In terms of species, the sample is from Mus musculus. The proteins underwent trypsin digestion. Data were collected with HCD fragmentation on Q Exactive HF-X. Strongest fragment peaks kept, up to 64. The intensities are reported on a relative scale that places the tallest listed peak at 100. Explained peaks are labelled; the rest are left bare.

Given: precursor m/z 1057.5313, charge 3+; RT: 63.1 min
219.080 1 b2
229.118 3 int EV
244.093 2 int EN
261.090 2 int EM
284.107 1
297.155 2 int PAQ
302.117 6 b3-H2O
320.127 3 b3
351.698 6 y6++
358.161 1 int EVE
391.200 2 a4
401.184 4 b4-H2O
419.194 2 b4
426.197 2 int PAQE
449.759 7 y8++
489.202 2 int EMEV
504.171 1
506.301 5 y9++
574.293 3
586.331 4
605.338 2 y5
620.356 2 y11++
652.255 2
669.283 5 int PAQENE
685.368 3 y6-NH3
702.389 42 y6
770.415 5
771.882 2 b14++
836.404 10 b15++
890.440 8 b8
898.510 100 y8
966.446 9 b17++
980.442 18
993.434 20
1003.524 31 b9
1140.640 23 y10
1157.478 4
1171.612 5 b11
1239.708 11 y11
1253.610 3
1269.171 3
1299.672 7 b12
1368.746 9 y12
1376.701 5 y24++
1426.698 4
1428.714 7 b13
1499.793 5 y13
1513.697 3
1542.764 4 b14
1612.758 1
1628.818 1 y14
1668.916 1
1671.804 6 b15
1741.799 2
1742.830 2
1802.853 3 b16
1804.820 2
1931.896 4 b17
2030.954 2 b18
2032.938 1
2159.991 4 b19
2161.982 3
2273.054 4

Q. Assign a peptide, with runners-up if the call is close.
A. MSTVSEVRIPAQENEMEVELPVPTNSRK
Confidence in the match: high
Next best: none found

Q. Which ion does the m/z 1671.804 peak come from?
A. The peak at m/z 1671.804 is b15: the first 15 residues (MSTVSEVRIPAQENE), charge 1+.

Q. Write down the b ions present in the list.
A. b2, b3, b4, b8, b9, b11, b12, b13, b14, b15, b16, b17, b18 and b19.

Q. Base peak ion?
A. mz=898.510; ion=y8; description=the last 8 residues (PVPTNSRK), charge 1+